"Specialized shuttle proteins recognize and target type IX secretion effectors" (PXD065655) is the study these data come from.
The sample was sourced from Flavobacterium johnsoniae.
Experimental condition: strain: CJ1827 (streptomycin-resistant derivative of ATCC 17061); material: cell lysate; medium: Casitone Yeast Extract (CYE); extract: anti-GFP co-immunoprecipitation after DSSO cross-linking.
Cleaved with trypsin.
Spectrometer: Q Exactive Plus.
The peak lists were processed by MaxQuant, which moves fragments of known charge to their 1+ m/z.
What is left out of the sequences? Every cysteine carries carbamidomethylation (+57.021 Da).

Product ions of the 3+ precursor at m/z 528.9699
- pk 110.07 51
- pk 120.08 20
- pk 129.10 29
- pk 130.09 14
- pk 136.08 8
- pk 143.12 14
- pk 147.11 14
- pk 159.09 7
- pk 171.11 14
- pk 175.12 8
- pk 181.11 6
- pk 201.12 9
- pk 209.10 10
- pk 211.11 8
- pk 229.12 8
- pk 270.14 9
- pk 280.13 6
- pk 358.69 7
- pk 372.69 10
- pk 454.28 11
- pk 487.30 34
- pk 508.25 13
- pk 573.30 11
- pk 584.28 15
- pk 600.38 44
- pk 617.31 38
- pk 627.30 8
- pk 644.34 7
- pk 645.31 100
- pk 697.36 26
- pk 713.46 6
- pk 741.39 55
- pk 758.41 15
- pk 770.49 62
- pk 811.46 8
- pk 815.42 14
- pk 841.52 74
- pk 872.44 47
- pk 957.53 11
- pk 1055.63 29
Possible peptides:
#1 (fo)-ALHGTHVAGIIAQIR (confidence 80%)
#2 ALHGT(fo)HVAGIIAQIR (confidence 5%)
Localization is not certain.
From protein: Subtilase family protein (SAMN05444388_101751, A0A1M5H8U8); Organism: Flavobacterium johnsoniae
Assignments (top candidate):
- b6, 645.31
- y8, 841.52
- y7, 770.49
- immonium H, 110.07
- b9, 872.44
- y5, 600.38
- a6, 617.31
- y4, 487.30
- int VA, 171.11
- int VA-CO, 143.12
- b8, 815.42
- b5, 508.25
- b7^2, 372.69
- b6-H2O, 627.30
- y1, 175.12
- y6, 713.46